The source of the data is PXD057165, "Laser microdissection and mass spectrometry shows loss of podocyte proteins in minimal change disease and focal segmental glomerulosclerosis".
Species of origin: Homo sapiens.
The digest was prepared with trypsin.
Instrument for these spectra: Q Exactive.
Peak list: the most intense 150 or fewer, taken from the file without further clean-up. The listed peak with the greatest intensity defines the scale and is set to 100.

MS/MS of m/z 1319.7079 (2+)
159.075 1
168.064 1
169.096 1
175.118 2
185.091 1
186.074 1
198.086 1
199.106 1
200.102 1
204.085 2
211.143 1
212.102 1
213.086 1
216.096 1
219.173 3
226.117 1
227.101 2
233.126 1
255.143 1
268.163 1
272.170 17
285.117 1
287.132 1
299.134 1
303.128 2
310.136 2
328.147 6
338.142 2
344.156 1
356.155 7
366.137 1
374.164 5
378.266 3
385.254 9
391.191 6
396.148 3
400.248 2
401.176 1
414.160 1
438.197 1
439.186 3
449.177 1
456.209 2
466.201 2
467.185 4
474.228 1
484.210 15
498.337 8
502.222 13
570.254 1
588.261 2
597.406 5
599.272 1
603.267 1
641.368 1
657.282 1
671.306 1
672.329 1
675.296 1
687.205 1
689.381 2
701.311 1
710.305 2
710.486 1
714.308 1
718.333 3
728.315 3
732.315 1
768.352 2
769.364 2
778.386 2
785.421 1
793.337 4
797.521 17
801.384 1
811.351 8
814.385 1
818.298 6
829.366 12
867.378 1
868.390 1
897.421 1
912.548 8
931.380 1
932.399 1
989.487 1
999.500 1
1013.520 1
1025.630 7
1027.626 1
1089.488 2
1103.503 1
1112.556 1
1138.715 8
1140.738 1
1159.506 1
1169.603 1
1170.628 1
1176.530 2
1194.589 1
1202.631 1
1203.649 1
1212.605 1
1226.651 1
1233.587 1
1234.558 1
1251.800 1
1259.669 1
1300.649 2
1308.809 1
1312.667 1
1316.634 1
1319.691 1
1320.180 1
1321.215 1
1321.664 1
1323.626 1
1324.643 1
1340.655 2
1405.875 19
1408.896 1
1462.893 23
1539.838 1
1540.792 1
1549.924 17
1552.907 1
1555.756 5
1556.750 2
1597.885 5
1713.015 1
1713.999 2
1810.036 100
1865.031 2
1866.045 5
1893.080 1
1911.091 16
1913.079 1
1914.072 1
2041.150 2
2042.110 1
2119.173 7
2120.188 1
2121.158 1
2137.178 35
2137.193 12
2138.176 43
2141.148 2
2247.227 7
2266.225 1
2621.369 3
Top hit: TGGSAQPETPYSGPGLLIDSLVLLPR (almost certain, 99%)
Theoretical neutral mass: 2637.4014 Da | Backbone bonds with an ion: 23 of 25 | From protein: Laminin subunit beta-2 (LAMB2, P55268) | Species: Homo sapiens | Residues whose order the peaks leave open: T1-G2, P10-Y11
Fragment annotation: 159.075 b(2); 175.118 y(1); 198.086 b(3)-H2O; 199.106 int. TP; 200.102 int. AQ; 211.143 int. LP; 212.102 int. GPG; 216.096 b(3); 226.117 int. QP; 227.101 int. PE; 255.143 y(2)-NH3; 268.163 int. PGL; 272.170 y(2); 285.117 b(4)-H2O; 287.132 int. SAQ; 299.134 int. SGPG; 303.128 b(4); 310.136 int. PET-H2O; 328.147 int. PET; 344.156 int. GSAQ; 356.155 b(5)-H2O; 374.164 b(5); 385.254 y(3); 456.209 int. QPET; 474.228 a(6); 484.210 b(6)-H2O; 498.337 y(4); 502.222 b(6); 588.261 int. PETPY; 597.406 y(5); 599.272 b(7); 675.296 int. PETPYS; 710.305 b(8)-H2O; 710.486 y(6); 728.315 b(8); 797.521 y(7); 811.351 b(9)-H2O; 829.366 b(9); 912.548 y(8); 1025.630 y(9); 1089.488 b(11); 1138.715 y(10); 1203.649 y(23)-NH3²⁺; 1251.800 y(11); 1308.809 y(12); 1405.875 y(13); 1462.893 y(14); 1549.924 y(15); 1810.036 y(17); 1893.080 y(18)-H2O; 1911.091 y(18); 2119.173 y(20)-H2O; 2120.188 y(20)-H2O isotope; 2137.193 y(20); 2247.227 y(21)-H2O